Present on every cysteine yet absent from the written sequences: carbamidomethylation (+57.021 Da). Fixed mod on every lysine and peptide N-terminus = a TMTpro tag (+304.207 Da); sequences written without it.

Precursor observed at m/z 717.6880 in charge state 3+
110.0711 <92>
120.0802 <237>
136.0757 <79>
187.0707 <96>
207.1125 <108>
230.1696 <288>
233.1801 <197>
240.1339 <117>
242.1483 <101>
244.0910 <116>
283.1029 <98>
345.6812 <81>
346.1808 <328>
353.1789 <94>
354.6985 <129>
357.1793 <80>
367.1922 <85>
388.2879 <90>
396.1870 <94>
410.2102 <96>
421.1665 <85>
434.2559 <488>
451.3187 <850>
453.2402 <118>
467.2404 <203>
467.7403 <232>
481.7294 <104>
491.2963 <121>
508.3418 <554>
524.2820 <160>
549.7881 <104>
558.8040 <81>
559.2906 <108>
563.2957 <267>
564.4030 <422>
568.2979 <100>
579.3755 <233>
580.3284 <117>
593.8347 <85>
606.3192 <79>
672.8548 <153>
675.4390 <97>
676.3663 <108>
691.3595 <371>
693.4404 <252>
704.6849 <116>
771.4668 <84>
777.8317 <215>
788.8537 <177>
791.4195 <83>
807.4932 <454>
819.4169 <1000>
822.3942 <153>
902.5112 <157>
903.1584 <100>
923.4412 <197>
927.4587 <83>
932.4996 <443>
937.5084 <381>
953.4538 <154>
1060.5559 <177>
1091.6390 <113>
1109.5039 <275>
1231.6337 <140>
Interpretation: WDSETGENDSFAGK (firm)
PTMs: only the fixed ones | Monoisotopic mass: 2150.0413 Da | Error: +0.4 ppm | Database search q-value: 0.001 | Protein's organism: Homo sapiens | Neutral mass: 2150.042 Da | Residues whose order the peaks leave open: S3-E4, G6-E7, N8-F11
Peaks accounted for: 451.3187 [y1 +K]; 508.3418 [y2 +G]; 579.3755 [y3 +A]; 491.2963 [b1 +W]; 606.3192 [b2 +D]; 822.3942 [b4 +SE]; 923.4412 [b5 +T]; 1109.5039 [b7 +GE]; 120.0802 [F immonium]

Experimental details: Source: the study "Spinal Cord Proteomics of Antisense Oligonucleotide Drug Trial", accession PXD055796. Derived from Homo sapiens. Sample details: run type: fraction series; material: spinal cord tissue; extract: high-pH reversed-phase peptide fraction; fraction: 56. Peptides were produced with trypsin as the protease. The instrument was Orbitrap Astral, and the fragmentation method was HCD.